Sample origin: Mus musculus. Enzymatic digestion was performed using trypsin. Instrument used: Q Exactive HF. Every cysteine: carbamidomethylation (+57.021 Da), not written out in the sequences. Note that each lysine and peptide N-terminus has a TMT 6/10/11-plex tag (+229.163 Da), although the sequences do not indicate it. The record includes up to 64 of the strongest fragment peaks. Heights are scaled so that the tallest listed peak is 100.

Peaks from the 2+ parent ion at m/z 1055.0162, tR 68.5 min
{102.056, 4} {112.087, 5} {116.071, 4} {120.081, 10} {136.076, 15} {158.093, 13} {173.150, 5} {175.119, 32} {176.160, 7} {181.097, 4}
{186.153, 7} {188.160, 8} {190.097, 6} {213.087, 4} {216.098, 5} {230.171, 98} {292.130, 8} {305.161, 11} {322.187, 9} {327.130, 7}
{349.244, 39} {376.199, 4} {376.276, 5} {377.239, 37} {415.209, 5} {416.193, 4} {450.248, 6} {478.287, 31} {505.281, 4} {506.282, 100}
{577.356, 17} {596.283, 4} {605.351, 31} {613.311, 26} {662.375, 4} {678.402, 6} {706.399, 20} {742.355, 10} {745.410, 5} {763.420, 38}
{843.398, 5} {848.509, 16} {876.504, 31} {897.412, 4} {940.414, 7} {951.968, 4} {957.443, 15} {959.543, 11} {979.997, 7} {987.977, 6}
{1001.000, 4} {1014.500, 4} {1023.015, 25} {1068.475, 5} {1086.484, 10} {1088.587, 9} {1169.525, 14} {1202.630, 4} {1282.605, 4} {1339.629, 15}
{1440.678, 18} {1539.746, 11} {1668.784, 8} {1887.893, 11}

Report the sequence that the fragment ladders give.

The precursor m/z of 1055.0162 at charge 2+ translates to a neutral mass of 2108.018 Da.

y ladder as read from the C-terminus, with water plus a proton (19.018) as the base:
y1 175.119: +156.101 = R
y2 322.187: +147.068 = F
y3 450.248: +128.061 = Q
y4 613.311: +163.063 = Y
y5 742.355: +129.044 = E
y6 843.398: +101.043 = T
y7 957.443: +114.045 = N
y8 1086.484: +129.041 = E
End of the y ladder to MH+: 1022.54 = an open gap

b ions in order from the N-terminus, measured from a proton (1.007):
b1 377.239: +376.232 = F with the terminal +229.16
b2 506.282: +129.043 = E
b3 605.351: +99.069 = V
b4 706.399: +101.048 = T
b5 763.420: +57.021 = G
b6 876.504: +113.084 = L/I

Given the precursor mass, the b ion at 876.504 and the y ion at 1086.484 break bonds that are 147.04 apart: M(+15.99)

The peptide FEVTGLM(+15.99)ENTEYQFR is the match, with a theoretical mass of 2108.009 Da. The steps do not tell L from I, so the letters chosen there are not shown by the ladders.

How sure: 0.99
Fragment annotation: 102.056: imm E | 112.087: imm R-NH3 | 120.081: imm F | 136.076: imm Y | 158.093: y_1-NH3 | 175.119: y_1 | 216.098: NT internal | 230.171: whole tag | 292.130: YQ internal | 305.161: y_2-NH3 | 322.187: y_2 | 349.244: a_1 | 377.239: b_1 | 450.248: y_3 | 478.287: a_2 | 506.282: b_2 | 577.356: a_3 | 596.283: y_4-NH3 | 605.351: b_3 | 613.311: y_4 | 678.402: a_4 | 706.399: b_4 | 742.355: y_5 | 745.410: b_5-H2O | 763.420: b_5 | 843.398: y_6 | 848.509: a_6 | 876.504: b_6 | 940.414: y_7-NH3 | 957.443: y_7 | 959.543: b_7-CH4SO | 1023.015: precursor-CH4SO²⁺ | 1068.475: y_8-H2O | 1086.484: y_8 | 1088.587: b_8-CH4SO | 1169.525: y_9-CH4SO | 1202.630: b_9-CH4SO | 1282.605: y_10-CH4SO | 1339.629: y_11-CH4SO | 1440.678: y_12-CH4SO | 1539.746: y_13-CH4SO | 1668.784: y_14-CH4SO